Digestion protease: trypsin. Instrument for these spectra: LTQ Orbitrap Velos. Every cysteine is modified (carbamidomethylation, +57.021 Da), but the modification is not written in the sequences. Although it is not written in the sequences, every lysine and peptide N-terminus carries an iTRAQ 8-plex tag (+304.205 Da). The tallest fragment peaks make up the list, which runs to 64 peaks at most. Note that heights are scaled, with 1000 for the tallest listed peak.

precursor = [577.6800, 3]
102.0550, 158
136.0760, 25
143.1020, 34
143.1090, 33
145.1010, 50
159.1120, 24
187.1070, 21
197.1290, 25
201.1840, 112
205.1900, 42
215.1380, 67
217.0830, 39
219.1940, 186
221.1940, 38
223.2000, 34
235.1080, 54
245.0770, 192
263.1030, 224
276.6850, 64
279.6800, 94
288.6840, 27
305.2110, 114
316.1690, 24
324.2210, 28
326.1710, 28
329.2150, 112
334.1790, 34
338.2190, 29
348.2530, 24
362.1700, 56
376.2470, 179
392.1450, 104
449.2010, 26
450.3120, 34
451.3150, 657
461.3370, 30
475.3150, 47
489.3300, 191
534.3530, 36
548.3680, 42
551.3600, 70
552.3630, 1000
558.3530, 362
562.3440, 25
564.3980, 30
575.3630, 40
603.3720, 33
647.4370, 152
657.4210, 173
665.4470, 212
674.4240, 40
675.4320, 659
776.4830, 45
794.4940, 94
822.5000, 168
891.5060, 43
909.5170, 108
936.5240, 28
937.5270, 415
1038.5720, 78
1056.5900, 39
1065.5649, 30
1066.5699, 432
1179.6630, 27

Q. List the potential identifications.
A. {"ALSVFDELTK": "99%"}

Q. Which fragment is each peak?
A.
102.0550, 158 immonium E
136.0760, 25 ?
143.1020, 34 ?
143.1090, 33 ?
145.1010, 50 ?
159.1120, 24 SV-CO internal
187.1070, 21 SV internal
197.1290, 25 LT-H2O internal
201.1840, 112 ?
205.1900, 42 ?
215.1380, 67 LT internal
217.0830, 39 DE-CO internal
219.1940, 186 ?
221.1940, 38 ?
223.2000, 34 ?
235.1080, 54 FD-CO internal
245.0770, 192 DE internal
263.1030, 224 FD internal
276.6850, 64 y2++
279.6800, 94 ?
288.6840, 27 ?
305.2110, 114 tag ion
316.1690, 24 ?
324.2210, 28 y3-H2O++
326.1710, 28 ?
329.2150, 112 ?
334.1790, 34 ?
338.2190, 29 ?
348.2530, 24 a1
362.1700, 56 VFD internal
376.2470, 179 b1
392.1450, 104 FDE internal
449.2010, 26 SVFD internal
450.3120, 34 ?
451.3150, 657 y1
461.3370, 30 a2
475.3150, 47 ?
489.3300, 191 b2
534.3530, 36 y2-H2O
548.3680, 42 a3
551.3600, 70 ?
552.3630, 1000 y2
558.3530, 362 b3-H2O
562.3440, 25 ?
564.3980, 30 ?
575.3630, 40 ?
603.3720, 33 ?
647.4370, 152 y3-H2O
657.4210, 173 b4-H2O
665.4470, 212 y3
674.4240, 40 ?
675.4320, 659 b4
776.4830, 45 y4-H2O
794.4940, 94 y4
822.5000, 168 b5
891.5060, 43 y5-H2O
909.5170, 108 y5
936.5240, 28 ?
937.5270, 415 b6
1038.5720, 78 y6-H2O
1056.5900, 39 y6
1065.5649, 30 ?
1066.5699, 432 b7
1179.6630, 27 b8

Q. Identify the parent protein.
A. Large ribosomal subunit protein uL2c (rpl2, A0T0I1), residues 17 to 26.

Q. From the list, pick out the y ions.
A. y1, y2, y3, y4, y5 and y6.

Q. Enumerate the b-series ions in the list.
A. b1, b2, b4, b5, b6, b7 and b8.